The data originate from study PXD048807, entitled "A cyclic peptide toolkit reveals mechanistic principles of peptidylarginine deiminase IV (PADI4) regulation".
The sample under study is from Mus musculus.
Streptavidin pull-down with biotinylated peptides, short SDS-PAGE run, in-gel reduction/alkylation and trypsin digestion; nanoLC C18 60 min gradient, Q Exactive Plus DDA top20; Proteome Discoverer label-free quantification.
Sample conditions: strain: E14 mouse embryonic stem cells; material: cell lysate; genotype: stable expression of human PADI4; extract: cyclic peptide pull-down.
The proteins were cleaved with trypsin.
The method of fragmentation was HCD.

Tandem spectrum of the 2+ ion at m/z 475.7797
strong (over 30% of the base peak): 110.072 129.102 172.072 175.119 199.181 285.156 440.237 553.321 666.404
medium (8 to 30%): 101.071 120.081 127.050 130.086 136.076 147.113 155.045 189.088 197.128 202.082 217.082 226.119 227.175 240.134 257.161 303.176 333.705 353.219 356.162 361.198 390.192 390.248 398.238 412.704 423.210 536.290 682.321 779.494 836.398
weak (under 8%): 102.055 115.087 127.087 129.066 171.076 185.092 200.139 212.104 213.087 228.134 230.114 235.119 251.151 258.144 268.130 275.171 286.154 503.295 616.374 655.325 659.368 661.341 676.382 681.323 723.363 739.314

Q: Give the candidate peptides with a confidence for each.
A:
#1 GNLIIHQR: 99%

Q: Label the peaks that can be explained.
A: immonium Q = 101.071, immonium H = 110.072, b2-NH3+ = 155.045, b2+ = 172.072, y1+ = 175.119, internal LI-CO = 199.181, internal NL-CO = 200.139, internal LI = 227.175, internal NL = 228.134, internal IH = 251.151, a3+ = 257.161, b3-NH3+ = 268.130, b3+ = 285.156, y2-NH3+ = 286.154, y2+ = 303.176, y5++ = 333.705, y6++ = 390.248, b4+ = 398.238, y3-NH3+ = 423.210, y3+ = 440.237, y4-NH3+ = 536.290, y4+ = 553.321, y5+ = 666.404, y6+ = 779.494

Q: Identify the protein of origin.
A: Zinc finger protein 989 (Zfp989, H3BLB0), residues 617 to 624; it is shared, with other genes numbering 2.

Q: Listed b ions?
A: b2, b3 and b4.

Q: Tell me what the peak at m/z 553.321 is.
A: Peak at m/z 553.321, assigned y4+: the last 4 residues (IHQR), charge 1+.